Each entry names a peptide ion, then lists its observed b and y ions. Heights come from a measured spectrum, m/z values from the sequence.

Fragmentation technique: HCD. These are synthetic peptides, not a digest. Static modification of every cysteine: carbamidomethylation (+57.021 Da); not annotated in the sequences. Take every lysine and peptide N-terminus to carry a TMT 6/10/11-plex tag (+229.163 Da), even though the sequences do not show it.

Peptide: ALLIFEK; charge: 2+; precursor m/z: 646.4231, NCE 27
527.375/1.00 [b3] 652.387/0.98 [y3] 414.291/0.83 [b2]
301.207/0.80 [b1] 640.460/0.78 [b4] 376.276/0.61 [y1]
765.471/0.50 [y4] 505.318/0.33 [y2] 878.555/0.23 [y5]
787.528/0.12 [b5] 991.639/0.12 [y6]

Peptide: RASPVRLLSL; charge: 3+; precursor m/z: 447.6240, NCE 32
219.134/1.00 [y2] 132.102/0.69 [y1] 272.674/0.46 [b3^2+]
193.639/0.38 [b1^2+] 797.524/0.31 [y7] 229.158/0.23 [b2^2+]
370.734/0.15 [b5^2+] 448.785/0.15 [b6^2+] 561.869/0.15 [b8^2+]
605.385/0.15 [b9^2+] 399.266/0.08 [y7^2+] 601.403/0.08 [y5]
884.556/0.08 [y8]

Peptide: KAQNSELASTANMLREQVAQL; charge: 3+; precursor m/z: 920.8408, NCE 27
650.885/1.00 [b8^2+] 1215.662/1.00 [b18^2+] 1251.181/1.00 [b19^2+]
615.366/0.90 [b7^2+] 558.824/0.70 [b6^2+] 694.401/0.50 [b9^2+]
1166.128/0.50 [b17^2+] 260.160/0.40 [y2] 780.443/0.40 [b11^2+]
1201.636/0.40 [y10] 331.198/0.30 [y3] 744.925/0.30 [b10^2+]
837.465/0.30 [b12^2+] 902.985/0.30 [b13^2+] 1272.673/0.30 [y11]
558.325/0.20 [y5] 843.468/0.20 [y7] 956.552/0.20 [y8]
959.527/0.20 [b14^2+] 1037.578/0.20 [b15^2+] 1102.099/0.20 [b16^2+]
1460.753/0.20 [y13] 494.303/0.10 [b5^2+] 1373.721/0.10 [y12]
1531.790/0.10 [y14]

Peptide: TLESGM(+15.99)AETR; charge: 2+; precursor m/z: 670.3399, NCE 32
276.167/1.00 [y2] 1064.513/0.38 [b8] 573.345/0.29 [b3]
331.218/0.24 [b1] 175.119/0.23 [y1] 444.302/0.14 [b2]
767.335/0.12 [y7] 1009.462/0.12 [y9] 717.398/0.10 [b5]
864.433/0.10 [b6] 935.471/0.09 [b7] 660.377/0.08 [b4]
896.378/0.08 [y8] 476.246/0.06 [y4] 1165.561/0.06 [b9]
405.209/0.02 [y3] 680.303/0.02 [y6]

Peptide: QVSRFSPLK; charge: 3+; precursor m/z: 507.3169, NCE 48
358.229/1.00 [b1] 376.276/0.92 [y1] 120.081/0.75 [imm. F]
457.297/0.57 [b2] 489.360/0.46 [y2] 586.413/0.43 [y3]
544.329/0.25 [b3] 350.719/0.17 [b4^2+] 673.445/0.15 [y4]
581.861/0.13 [y8^2+] 293.710/0.08 [y3^2+] 820.513/0.07 [y5]
467.769/0.06 [b6^2+] 424.253/0.03 [b5^2+] 337.226/0.02 [y4^2+]
410.760/0.02 [y5^2+] 572.837/0.02 [b8^2+]

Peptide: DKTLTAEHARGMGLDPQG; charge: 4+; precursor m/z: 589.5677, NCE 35
685.707/1.00 [b15^3+] 609.670/0.13 [b13^3+] 609.361/0.10 [b7^2+]
647.364/0.09 [b14^3+] 301.151/0.08 [y3] 458.797/0.05 [b4^2+]
345.197/0.04 [b1] 204.098/0.03 [y2] 402.255/0.03 [b3^2+]
509.321/0.03 [b5^2+] 527.975/0.03 [b10^3+] 544.839/0.03 [b6^2+]
671.025/0.03 [y17^3+] 452.263/0.02 [b8^3+] 590.663/0.02 [b12^3+]
677.890/0.02 [b8^2+] 718.058/0.02 [b16^3+] 914.001/0.02 [b13^2+]
713.409/0.01 [b9^2+] 1028.057/0.01 [b15^2+]

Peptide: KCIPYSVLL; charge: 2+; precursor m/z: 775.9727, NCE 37
604.349/1.00 [b6^2+] 560.833/0.50 [b5^2+] 653.883/0.22 [b7^2+]
860.543/0.13 [b3] 747.459/0.10 [b2] 245.186/0.08 [y2]
479.301/0.08 [b4^2+] 587.428/0.06 [b1] 710.425/0.06 [b8^2+]
1207.691/0.05 [b6] 1120.659/0.03 [b5] 132.102/0.01 [y1]
1306.759/0.01 [b7]

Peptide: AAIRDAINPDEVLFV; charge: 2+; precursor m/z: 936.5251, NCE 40
633.854/1.00 [b10^2+] 698.375/0.90 [b11^2+] 527.814/0.21 [b8^2+]
747.909/0.16 [b12^2+] 1266.700/0.13 [b10] 265.155/0.12 [y2]
1054.621/0.08 [b8] 1395.743/0.08 [b11] 372.244/0.06 [b2]
576.340/0.06 [b9^2+] 301.207/0.05 [b1] 756.457/0.05 [b5]
485.328/0.04 [b3] 470.793/0.03 [b7^2+] 804.451/0.03 [b13^2+]
940.578/0.03 [b7] 641.430/0.02 [b4] 827.494/0.02 [b6]
1494.811/0.01 [b12]